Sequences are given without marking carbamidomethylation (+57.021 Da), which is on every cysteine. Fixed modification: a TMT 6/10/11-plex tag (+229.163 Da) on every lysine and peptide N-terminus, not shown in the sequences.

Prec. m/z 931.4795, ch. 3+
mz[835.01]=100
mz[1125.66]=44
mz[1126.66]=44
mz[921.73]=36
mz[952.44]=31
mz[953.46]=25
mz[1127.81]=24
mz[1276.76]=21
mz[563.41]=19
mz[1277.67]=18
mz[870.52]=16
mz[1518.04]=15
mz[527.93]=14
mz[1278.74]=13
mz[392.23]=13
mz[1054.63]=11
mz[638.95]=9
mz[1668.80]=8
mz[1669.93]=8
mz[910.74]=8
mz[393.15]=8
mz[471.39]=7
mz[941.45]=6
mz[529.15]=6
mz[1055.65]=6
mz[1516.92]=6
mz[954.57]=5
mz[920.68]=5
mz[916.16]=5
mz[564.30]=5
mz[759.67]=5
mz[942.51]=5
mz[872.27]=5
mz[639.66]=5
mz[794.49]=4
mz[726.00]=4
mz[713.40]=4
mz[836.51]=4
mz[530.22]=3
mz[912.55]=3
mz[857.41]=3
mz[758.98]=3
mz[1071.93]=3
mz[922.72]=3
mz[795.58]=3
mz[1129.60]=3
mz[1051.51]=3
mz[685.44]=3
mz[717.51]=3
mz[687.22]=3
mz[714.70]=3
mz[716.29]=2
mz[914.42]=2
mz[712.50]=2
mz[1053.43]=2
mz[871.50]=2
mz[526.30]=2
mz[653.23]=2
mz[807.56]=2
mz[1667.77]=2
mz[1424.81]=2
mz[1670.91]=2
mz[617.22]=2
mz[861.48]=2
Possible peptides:
- TPTPPAFLAPFM[Oxidation]PQVPTTSEFDR	90%
Mods: oxidation on M12; Elemental formula: C126[13C]4H195N28[15N]O37S; Intensity explained: 33%; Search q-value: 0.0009; Protein match: Transmembrane CLPTM1 family protein (PAPYR_3652, A0ABQ8UM54); Location: 48-70
Peak assignments:
m/z 653.23: y5
m/z 952.44: y8
m/z 1051.51: y9
m/z 526.30: y9²⁺
m/z 1276.76: y11
m/z 638.95: y11²⁺
m/z 712.50: y12²⁺
m/z 1667.77: y14
m/z 794.49: b6
m/z 941.45: b7
m/z 1054.63: b8
m/z 527.93: b8²⁺
m/z 1125.66: b9
m/z 563.41: b9²⁺
m/z 685.44: b11²⁺
m/z 1516.92: b12
m/z 758.98: b12²⁺
m/z 807.56: b13²⁺
m/z 942.51: b7 isotope
m/z 1055.65: b8 isotope
m/z 1277.67: y11 isotope

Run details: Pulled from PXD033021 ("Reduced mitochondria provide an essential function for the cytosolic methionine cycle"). Derived from Paratrimastix pyriformis. Recorded for this sample: material: cells; tmt channels: differential centrifugation subcellular fractions (LOPIT). Proteins were digested with trypsin. Instrument and fragmentation method: Orbitrap Fusion, CID. Fragments were measured at unit resolution, so match them within 0.5 m/z.